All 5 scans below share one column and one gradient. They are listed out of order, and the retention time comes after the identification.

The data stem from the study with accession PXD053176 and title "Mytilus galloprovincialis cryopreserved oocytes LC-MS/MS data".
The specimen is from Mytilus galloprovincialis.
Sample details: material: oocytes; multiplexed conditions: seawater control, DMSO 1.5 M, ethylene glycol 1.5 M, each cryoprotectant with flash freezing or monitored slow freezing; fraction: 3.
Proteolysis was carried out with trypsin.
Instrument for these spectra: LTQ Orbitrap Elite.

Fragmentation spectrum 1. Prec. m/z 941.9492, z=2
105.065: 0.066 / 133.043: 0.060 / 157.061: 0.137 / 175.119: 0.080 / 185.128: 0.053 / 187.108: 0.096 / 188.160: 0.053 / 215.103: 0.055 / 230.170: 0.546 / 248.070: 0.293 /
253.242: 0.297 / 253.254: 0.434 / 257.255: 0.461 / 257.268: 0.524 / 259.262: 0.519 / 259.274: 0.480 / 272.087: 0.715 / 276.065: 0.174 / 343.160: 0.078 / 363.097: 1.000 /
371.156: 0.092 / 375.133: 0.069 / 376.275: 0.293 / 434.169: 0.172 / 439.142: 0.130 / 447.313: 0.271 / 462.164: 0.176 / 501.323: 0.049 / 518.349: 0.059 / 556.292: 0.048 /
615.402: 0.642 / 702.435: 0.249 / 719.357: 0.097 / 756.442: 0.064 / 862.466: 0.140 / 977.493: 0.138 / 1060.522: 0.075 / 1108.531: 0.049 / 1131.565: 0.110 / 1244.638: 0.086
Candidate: SC[+57.0215]DVILAM[+15.9949]DC[+57.0215]SPAAK[+229.1629]
Est. probability: 99%
Fragment assignments:
- y(1) +K[+229.1629], 376.275
- y(2) +A, 447.313
- y(3) +A, 518.349
- y(4) +P, 615.402
- y(5) +S, 702.435
- y(6) +C[+57.0215], 862.466
- y(7) +D, 977.493
- b(2) +SC[+57.0215], 248.070
- b(3) +D, 363.097
- b(4) +V, 462.164
- y(3)-NH3, 501.323
- y(8)-CH4SO, 1060.522
- y(9)-CH4SO, 1131.565
- a(4), 434.169
- internal C[+57.0215]DV, 375.133
- imm. C(cam), 133.043
- cleaved tag, 230.170
Elution time: 115.3 minutes

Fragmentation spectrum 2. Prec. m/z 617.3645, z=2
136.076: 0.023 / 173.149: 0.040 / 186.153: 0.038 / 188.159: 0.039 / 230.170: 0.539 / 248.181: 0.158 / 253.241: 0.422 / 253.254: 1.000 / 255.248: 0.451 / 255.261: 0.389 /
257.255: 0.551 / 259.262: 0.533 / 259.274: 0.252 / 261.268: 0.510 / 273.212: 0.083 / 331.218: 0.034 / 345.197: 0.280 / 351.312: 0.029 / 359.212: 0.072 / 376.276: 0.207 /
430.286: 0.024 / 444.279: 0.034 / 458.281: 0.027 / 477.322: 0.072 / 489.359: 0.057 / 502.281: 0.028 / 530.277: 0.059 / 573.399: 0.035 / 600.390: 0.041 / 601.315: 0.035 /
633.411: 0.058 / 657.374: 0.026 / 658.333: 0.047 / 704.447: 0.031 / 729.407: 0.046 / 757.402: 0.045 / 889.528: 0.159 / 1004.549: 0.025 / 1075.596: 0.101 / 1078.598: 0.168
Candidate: [+229.1629]-N[+0.9840]GQAGVTK[+229.1629]
Est. probability: 99%
Fragment assignments:
- y(1) +K[+229.1629], 376.276
- y(2) +T, 477.322
- y(4) +GV, 633.411
- y(5) +A, 704.447
- y(7) +GQ, 889.528
- b(1) +[+229.1629]-N[+0.9840], 345.197
- b(3) +GQ, 530.277
- b(4) +A, 601.315
- b(5) +G, 658.333
- b(6) +V, 757.402
- a(3), 502.281
- a(6), 729.407
- cleaved tag, 230.170
Elution time: 58.5 minutes

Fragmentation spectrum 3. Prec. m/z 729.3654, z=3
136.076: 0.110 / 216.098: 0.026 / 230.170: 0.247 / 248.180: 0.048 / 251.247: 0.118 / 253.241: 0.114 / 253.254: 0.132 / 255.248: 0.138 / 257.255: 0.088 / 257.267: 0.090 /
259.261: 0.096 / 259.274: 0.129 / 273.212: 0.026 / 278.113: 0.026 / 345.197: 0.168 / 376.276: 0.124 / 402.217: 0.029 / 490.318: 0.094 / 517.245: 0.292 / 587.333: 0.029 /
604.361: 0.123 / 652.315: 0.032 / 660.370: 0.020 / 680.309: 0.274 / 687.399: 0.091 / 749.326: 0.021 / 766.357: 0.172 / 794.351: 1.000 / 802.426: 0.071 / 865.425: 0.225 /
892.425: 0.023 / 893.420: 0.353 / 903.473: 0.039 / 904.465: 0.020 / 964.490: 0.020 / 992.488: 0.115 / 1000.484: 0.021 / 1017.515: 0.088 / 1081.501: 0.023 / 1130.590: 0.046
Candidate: [+229.1629]-N[+0.9840]GDYNVVINTDM[+15.9949]NNK[+229.1629]
Est. probability: 99%
Fragment assignments:
- y(1) +K[+229.1629], 376.276
- y(2) +N, 490.318
- y(3) +N, 604.361
- b(1) +[+229.1629]-N[+0.9840], 345.197
- b(2) +G, 402.217
- b(3) +D, 517.245
- b(4) +Y, 680.309
- b(5) +N, 794.351
- b(6) +V, 893.420
- b(7) +V, 992.488
- y(3)-NH3, 587.333
- y(4)-CH4SO, 687.399
- y(5)-CH4SO, 802.426
- y(6)-CH4SO, 903.473
- y(7)-CH4SO, 1017.515
- a(4), 652.315
- a(5), 766.357
- a(6), 865.425
- a(7), 964.490
- internal NT, 216.098
- internal YN, 278.113
- imm. Y, 136.076
- cleaved tag, 230.170
Elution time: 106.2 minutes

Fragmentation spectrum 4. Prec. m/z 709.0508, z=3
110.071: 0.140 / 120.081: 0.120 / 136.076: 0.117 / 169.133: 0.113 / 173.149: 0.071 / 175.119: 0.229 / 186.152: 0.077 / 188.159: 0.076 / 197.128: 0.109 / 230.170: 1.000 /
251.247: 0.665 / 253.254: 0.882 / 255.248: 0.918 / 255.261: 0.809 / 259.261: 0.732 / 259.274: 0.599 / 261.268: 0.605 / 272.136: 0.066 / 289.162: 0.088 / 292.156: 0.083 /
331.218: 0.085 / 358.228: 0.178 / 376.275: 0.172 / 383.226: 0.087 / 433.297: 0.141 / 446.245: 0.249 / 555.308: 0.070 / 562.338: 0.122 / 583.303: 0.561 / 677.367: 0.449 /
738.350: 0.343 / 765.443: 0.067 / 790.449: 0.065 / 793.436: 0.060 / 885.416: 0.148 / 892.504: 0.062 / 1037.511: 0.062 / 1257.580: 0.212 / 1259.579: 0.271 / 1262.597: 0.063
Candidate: [+229.1629]-TDHPLVPVSC[+57.0215]LN[+0.9840]EGK[+229.1629]
Est. probability: 99%
Fragment assignments:
- y(1) +K[+229.1629], 376.275
- y(2) +G, 433.297
- y(3) +E, 562.338
- y(4) +N[+0.9840], 677.367
- y(5) +L, 790.449
- y(7) +SC[+57.0215], 1037.511
- b(1) +[+229.1629]-T, 331.218
- b(2) +D, 446.245
- b(3) +H, 583.303
- b(3)(2+), 292.156
- b(5) +PL, 793.436
- b(6) +V, 892.504
- a(3), 555.308
- a(5), 765.443
- internal VPVS, 383.226
- imm. H, 110.071
- cleaved tag, 230.170
Elution time: 104.9 minutes

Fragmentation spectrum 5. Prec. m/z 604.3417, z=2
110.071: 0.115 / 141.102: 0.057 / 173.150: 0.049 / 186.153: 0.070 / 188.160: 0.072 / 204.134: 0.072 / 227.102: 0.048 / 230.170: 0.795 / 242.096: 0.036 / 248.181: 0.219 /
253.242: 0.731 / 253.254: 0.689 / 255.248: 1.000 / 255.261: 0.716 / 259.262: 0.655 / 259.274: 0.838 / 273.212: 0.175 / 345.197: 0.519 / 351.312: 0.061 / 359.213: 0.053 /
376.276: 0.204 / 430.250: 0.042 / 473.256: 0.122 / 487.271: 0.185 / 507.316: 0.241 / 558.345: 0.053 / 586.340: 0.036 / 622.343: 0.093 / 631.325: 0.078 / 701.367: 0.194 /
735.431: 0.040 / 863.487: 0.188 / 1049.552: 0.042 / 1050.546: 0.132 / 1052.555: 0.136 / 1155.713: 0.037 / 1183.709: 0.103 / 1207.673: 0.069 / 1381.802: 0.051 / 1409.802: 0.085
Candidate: [+229.1629]-N[+0.9840]GAIDMK[+229.1629]
Est. probability: 99%
Fragment assignments:
- y(1) +K[+229.1629], 376.276
- y(2) +M, 507.316
- y(3) +D, 622.343
- y(4) +I, 735.431
- y(6) +GA, 863.487
- b(1) +[+229.1629]-N[+0.9840], 345.197
- b(3) +GA, 473.256
- b(4) +I, 586.340
- b(5) +D, 701.367
- y(4)-H2O(2+), 359.213
- a(4), 558.345
- prec, 1207.673
- cleaved tag, 230.170
Elution time: 86.0 minutes